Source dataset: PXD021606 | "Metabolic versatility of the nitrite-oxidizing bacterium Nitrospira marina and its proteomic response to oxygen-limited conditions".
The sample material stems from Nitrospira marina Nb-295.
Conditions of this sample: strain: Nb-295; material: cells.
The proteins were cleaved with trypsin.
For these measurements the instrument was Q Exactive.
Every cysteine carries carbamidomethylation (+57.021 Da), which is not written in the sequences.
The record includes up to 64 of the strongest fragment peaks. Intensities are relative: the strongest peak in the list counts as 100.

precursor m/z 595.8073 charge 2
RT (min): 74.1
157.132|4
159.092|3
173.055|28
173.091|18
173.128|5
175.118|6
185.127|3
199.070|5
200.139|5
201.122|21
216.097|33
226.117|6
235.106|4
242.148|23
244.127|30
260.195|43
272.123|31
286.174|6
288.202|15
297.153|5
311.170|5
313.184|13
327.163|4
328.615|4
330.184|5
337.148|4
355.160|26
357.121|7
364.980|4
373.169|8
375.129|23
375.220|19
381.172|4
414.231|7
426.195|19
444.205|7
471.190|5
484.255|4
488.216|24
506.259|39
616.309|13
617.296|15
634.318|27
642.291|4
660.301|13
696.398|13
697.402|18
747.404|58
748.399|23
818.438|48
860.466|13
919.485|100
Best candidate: N(deam)GVTALQMDIK
P(correct): 99%
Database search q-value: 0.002 | Residues whose order the peaks leave open: N1-G2, I10-K11
Assignments: y2 (260.195); y3 (375.220); y4 (506.259); y5 (634.318); y6 (747.404); y7 (818.438); y8 (919.485); b2 (173.055); b3 (272.123); b4 (373.169); b5 (444.205); y5-H2O (616.309); y5-NH3 (617.296); b4-H2O (355.160); b5-H2O (426.195); a3 (244.127); internal AL-CO (157.132); internal TA (173.091); internal VT-CO (173.128); internal AL (185.127); internal VT (201.122); internal LQ (242.148); internal TAL (286.174); internal ALQ (313.184); internal QMD (375.129); internal TALQ (414.231); internal LQMD (488.216)